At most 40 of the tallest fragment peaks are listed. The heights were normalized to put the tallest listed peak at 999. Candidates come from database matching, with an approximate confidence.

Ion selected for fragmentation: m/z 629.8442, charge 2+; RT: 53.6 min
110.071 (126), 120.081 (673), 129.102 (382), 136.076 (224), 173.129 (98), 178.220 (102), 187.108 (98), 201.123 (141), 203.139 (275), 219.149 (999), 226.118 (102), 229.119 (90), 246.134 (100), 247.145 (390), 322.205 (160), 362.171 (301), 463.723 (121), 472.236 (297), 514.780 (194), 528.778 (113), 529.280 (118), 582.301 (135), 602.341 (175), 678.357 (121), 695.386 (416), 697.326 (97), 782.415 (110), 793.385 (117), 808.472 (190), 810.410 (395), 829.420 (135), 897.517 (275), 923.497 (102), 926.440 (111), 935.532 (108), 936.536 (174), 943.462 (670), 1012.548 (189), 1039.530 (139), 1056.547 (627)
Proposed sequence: FVDPNKQNLIA (99%)
PTMs: none
Calculated mass: 1257.6717 Da
Explained intensity: 64%
Backbone bonds with an ion: 5 of 10
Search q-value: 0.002
Source protein: Carbamoyl-phosphate synthase [ammonia], mitochondrial (CPS1, P31327)
Location: 192-202
Protein's organism: Homo sapiens
Order not fixed by the main ion series: F1-V2, P4-Q7, I10-A11
Marked peaks:
110.071 126 unknown
120.081 673 imm. F
129.102 382 unknown
136.076 224 unknown
173.129 98 unknown
178.220 102 unknown
187.108 98 unknown
201.123 141 unknown
203.139 275 y2
219.149 999 a2
226.118 102 unknown
229.119 90 unknown
246.134 100 unknown
247.145 390 b2
322.205 160 unknown
362.171 301 b3
463.723 121 b8-NH3++
472.236 297 b8++
514.780 194 unknown
528.778 113 b9++
529.280 118 b9++ isotope
582.301 135 internal-PNKQN
602.341 175 unknown
678.357 121 unknown
695.386 416 internal-PNKQNL
697.326 97 unknown
782.415 110 unknown
793.385 117 unknown
808.472 190 unknown
810.410 395 unknown
829.420 135 b7
897.517 275 y8
923.497 102 unknown
926.440 111 b8-NH3
935.532 108 unknown
936.536 174 unknown
943.462 670 b8
1012.548 189 y9
1039.530 139 b9-NH3
1056.547 627 b9

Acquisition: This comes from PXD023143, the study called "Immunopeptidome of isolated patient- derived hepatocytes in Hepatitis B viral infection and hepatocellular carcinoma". Biological source: Homo sapiens. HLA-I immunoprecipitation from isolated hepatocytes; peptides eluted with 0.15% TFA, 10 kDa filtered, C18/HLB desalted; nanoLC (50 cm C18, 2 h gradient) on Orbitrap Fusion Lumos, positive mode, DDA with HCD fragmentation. Proteolytic digestion was not part of the sample preparation. Instrument used: Orbitrap Fusion Lumos. Fragmentation used: HCD.